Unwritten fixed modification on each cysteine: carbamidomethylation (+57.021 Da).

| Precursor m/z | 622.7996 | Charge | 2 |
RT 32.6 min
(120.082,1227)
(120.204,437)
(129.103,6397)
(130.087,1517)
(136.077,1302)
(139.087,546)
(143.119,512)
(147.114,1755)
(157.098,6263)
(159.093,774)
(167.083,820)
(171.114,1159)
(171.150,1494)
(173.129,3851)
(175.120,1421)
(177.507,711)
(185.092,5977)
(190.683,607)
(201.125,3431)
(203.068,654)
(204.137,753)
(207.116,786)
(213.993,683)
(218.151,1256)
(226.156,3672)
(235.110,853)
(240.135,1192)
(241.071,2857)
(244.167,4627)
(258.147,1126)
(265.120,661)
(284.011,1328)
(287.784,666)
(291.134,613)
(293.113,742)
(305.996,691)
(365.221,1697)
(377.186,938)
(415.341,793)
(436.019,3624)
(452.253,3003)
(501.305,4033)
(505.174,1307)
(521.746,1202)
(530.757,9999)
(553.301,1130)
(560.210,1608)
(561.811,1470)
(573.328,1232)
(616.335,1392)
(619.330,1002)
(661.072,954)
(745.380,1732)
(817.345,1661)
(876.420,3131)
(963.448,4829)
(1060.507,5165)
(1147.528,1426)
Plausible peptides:
1) PSPSMEDEKPK (confidence 99%)
PTMs: none; Mass error: +7.4 ppm; Backbone bonds with an ion: 9 of 10; Protein match: Activin receptor type-1 (ACVR1, Q04771); Precursor neutral mass: 1243.585 Da; Stretches of unproven order: E8-K9
Peak annotations: 147.11 [y1] | 244.17 [y2] | 501.31 [y4] | 616.34 [y5] | 745.38 [y6] | 876.42 [y7] | 963.45 [y8] | 1060.51 [y9] | 530.76 [y9++] | 1147.53 [y10] | 185.09 [b2] | 129.10 [y1-H2O] | 130.09 [y1-NH3] | 226.16 [y2-H2O] | 521.75 [y9-H2O++] | 167.08 [b2-H2O] | 157.10 [a2] | 240.14 [int(EK-H2O)] | 258.15 [int(EK)] | 560.21 [int(PSMED)]

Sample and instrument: Organism: Homo sapiens. Tandem mass spectra were obtained by HCD.